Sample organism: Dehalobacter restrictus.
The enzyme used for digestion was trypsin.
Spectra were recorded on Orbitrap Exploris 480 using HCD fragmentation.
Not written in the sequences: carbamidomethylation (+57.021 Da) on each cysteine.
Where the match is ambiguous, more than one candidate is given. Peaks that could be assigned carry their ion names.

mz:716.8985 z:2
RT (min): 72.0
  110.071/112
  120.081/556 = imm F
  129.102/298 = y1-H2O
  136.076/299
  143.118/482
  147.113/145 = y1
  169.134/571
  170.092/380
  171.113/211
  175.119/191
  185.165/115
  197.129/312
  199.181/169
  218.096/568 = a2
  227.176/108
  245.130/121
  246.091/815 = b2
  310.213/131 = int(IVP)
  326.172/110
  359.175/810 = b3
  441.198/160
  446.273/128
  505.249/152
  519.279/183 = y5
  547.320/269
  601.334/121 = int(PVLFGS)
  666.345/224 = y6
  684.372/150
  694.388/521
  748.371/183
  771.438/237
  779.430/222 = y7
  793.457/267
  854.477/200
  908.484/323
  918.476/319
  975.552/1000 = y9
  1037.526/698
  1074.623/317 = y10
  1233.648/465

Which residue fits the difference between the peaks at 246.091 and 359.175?
Here the gap is 113.084, a match for leucine or isoleucine (L/I) with its residue mass of 113.084.

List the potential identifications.
- NMIVPVLFGSVEK (firm, 99%)

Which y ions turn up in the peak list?
y1, y5, y6, y7, y9 and y10.

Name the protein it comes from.
Elongation factor G (GQ588_08695, A0A857DHC2), residues 235 to 247.

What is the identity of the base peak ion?
Ion: y9. m/z: 975.552. Corresponds to the last 9 residues (PVLFGSVEK), charge 1+.